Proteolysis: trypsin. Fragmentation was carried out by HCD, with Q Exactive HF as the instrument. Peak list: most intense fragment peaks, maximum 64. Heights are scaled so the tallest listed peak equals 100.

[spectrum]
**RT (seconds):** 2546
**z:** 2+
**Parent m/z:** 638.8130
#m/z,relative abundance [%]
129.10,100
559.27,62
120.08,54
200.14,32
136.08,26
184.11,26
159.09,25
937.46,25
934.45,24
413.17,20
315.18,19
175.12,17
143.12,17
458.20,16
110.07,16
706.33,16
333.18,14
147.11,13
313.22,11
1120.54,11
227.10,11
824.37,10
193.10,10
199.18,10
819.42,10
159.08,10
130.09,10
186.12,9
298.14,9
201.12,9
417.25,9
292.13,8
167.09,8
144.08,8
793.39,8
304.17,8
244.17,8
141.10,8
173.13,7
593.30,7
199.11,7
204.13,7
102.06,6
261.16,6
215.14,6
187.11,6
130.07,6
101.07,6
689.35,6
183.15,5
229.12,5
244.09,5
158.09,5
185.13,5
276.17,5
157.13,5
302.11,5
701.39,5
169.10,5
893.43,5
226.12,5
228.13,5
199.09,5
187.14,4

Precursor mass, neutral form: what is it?
A neutral mass of 1275.611 Da follows from (m/z − 1.00728) × 2.

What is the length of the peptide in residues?
The peptide is 10 residues long.

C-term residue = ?
Lysine, K.

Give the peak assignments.
y1 +K 147.11
y3 +AD 333.18
y5 +PE 559.27
y6 +F 706.33
y7 +L 819.42
y8 +D 934.45
y9 +W 1120.54
b3 +[Carbamidomethyl]-VWD 458.20
y1-NH3 130.09
a1 129.10
a2 315.18
PE-CO internal 199.11
DL-CO internal 201.12
PE internal 227.10
DL internal 229.12
LF internal 261.16
PEA internal 298.14
WD internal 302.11
PEAD internal 413.17
immonium E 102.06
immonium F 120.08
immonium W 159.09

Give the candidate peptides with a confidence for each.
[Carbamidomethyl]-VWDLFPEADK, 90%

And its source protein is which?
Eukaryotic translation initiation factor 3 subunit C (EIF3C, F6Z4N9), residues 765 to 774.

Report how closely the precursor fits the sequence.
Error -1.6 ppm vs. calculated m/z 638.8141.

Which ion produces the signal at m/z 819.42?
m/z 819.42 is assigned as y7, that is, the last 7 residues (LFPEADK), charge 1+.